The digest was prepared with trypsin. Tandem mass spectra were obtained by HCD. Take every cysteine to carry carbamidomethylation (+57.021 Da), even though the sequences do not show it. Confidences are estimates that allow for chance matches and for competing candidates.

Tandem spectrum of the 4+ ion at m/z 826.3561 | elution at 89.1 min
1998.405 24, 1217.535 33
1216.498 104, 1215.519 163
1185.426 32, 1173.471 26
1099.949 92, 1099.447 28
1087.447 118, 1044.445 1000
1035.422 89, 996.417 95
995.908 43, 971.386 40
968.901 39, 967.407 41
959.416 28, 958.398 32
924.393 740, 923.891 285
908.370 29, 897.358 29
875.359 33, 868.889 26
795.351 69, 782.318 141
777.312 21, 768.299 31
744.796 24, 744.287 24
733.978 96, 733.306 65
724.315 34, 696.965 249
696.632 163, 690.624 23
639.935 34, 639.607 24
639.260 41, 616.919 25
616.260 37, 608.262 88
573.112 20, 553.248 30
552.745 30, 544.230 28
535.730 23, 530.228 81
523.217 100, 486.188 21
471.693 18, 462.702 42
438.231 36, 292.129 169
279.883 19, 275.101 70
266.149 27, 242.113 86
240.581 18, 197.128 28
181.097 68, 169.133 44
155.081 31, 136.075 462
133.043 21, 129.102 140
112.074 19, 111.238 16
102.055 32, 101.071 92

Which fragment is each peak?
101.071 → imm(Q)
102.055 → imm(E)
129.102 → a2+
133.043 → imm(C(cam))
136.075 → imm(Y)
155.081 → int PG
169.133 → int PV-CO
197.128 → int PV
242.113 → int PGS
292.129 → int YQ
438.231 → int PGSPV
462.702 → b9++
523.217 → y4+
535.730 → b10-NH3++
544.230 → b10++
553.248 → b5+
608.262 → b11++
616.260 → y15+++
696.632 → y18+++
696.965 → y18+++ iso1
724.315 → b7+
744.287 → y12++
782.318 → y6+
795.351 → b8+
875.359 → y14++
897.358 → y7+
923.891 → y15++
924.393 → b9+
958.398 → y16-H2O++
967.407 → y16++
995.908 → y17++
996.417 → y17++ iso1
1035.422 → y18-H2O++
1044.445 → y18++
1087.447 → b10+
1099.447 → y19-H2O++
1099.949 → y19-NH3++
1185.426 → y9+
1215.519 → b11+

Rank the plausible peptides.
GVCVHGNAEYQPGSPVYSSKCQDCVCTDK, confident, 99%

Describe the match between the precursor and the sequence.
Error in ppm: +1.7 (calculated m/z 826.3547).

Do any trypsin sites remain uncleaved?
Number missed: 1, directly after K20.

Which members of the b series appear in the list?
b5, b7, b8, b9, b10 and b11.

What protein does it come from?
Mucin-2 (MUC2, Q02817), residues 5034 to 5062.